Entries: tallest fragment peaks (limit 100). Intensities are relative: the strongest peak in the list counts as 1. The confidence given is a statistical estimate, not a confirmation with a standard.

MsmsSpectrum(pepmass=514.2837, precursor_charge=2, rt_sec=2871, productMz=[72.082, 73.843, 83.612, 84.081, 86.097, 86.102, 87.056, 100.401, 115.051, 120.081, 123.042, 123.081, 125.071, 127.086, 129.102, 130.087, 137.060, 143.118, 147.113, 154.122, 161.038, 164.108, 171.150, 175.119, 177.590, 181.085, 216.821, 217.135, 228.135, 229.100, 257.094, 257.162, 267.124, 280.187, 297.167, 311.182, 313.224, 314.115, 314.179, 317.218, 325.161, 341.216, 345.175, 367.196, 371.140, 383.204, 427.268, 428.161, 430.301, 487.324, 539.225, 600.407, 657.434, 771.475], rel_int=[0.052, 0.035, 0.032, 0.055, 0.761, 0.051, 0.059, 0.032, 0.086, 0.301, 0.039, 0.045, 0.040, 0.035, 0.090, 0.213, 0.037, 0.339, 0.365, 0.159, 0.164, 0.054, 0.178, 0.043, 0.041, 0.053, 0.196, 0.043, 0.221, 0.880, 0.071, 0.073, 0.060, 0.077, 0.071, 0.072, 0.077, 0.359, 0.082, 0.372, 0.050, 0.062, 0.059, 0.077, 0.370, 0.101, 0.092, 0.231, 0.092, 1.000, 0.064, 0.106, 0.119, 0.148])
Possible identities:
  C(pyrocam)IGGGIGIGIK (likely)
Neutral mass: 1026.553 Da
Assigned peaks: imm K-NH3 at 84.081, imm L/I at 86.097, internal-GG-CO at 87.056, internal-GG at 115.051, y1-H2O at 129.102, y1-NH3 at 130.087, y1 at 147.113, internal-IGG at 228.135, a2 at 229.100, b2 at 257.094, b3 at 314.115, y3 at 317.218, internal-GIGI at 341.216, b4 at 371.140, b5 at 428.161, y4 at 430.301, y5 at 487.324, y6 at 600.407, y7 at 657.434, y9 at 771.475

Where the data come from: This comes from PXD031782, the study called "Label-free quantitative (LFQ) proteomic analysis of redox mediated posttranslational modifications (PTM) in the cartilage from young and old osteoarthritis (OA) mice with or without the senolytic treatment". The sample under study is from Mus musculus. Conditions of this sample: strain: C57BL/6; material: knee joint cartilage; health: osteoarthritis (anterior cruciate ligament transection). Digestion enzyme: trypsin. Data acquired on Q Exactive HF.